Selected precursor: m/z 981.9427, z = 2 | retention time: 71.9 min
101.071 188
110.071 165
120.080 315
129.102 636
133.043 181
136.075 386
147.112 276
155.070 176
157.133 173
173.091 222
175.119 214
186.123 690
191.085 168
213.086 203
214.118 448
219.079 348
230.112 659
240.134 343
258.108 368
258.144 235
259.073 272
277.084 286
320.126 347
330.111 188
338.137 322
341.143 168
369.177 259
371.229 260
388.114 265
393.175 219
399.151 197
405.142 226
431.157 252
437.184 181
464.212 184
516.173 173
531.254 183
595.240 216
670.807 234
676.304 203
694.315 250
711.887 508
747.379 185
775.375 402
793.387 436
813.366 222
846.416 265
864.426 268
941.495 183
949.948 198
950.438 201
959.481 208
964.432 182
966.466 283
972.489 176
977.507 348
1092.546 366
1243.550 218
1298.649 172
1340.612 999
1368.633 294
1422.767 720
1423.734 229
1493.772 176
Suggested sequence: EKLC(cam)YVALDFEQEM(ox)AT
Posterior probability: 99%
Modifications: carbamidomethylation on C4 and oxidation on M14
Chemical formula: C85H131N19O30S2
Error: -2.1 ppm
Share of listed intensity explained: 36%
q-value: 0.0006
Marked peaks:
101.071 188 immonium Q
110.071 165 n/a
120.080 315 immonium F
129.102 636 n/a
133.043 181 immonium C(cam)
136.075 386 immonium Y
147.112 276 n/a
155.070 176 n/a
157.133 173 n/a
173.091 222 y2-H2O
175.119 214 n/a
186.123 690 n/a
191.085 168 n/a
213.086 203 n/a
214.118 448 n/a
219.079 348 n/a
230.112 659 n/a
240.134 343 b2-H2O
258.108 368 n/a
258.144 235 b2
259.073 272 n/a
277.084 286 n/a
320.126 347 y3-H2O
330.111 188 n/a
338.137 322 y3
341.143 168 n/a
369.177 259 n/a
371.229 260 b3
388.114 265 n/a
393.175 219 n/a
399.151 197 n/a
405.142 226 int(QEM(ox))
431.157 252 n/a
437.184 181 int(LC(cam)Y)
464.212 184 n/a
516.173 173 n/a
531.254 183 b4
595.240 216 y5
670.807 234 n/a
676.304 203 b5-H2O
694.315 250 b5
711.887 508 n/a
747.379 185 n/a
775.375 402 b6-H2O
793.387 436 b6
813.366 222 b13++
846.416 265 b7-H2O
864.426 268 b7
941.495 183 n/a
949.948 198 n/a
950.438 201 n/a
959.481 208 n/a
964.432 182 n/a
966.466 283 n/a
972.489 176 n/a
977.507 348 b8
1092.546 366 b9
1243.550 218 n/a
1298.649 172 n/a
1340.612 999 n/a
1368.633 294 b11
1422.767 720 n/a
1423.734 229 n/a
1493.772 176 n/a

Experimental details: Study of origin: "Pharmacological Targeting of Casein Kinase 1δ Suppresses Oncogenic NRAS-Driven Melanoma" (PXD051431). The sample originates from Homo sapiens. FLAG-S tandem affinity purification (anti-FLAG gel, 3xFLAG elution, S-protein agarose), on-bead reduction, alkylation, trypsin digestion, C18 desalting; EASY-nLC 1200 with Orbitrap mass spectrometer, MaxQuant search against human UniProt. The sample: material: cells; treatment: bait: FLAG-S-USP46; extract: tandem affinity purification (anti-FLAG then S-protein). Digestion: trypsin. Spectra were recorded on Q Exactive using HCD fragmentation.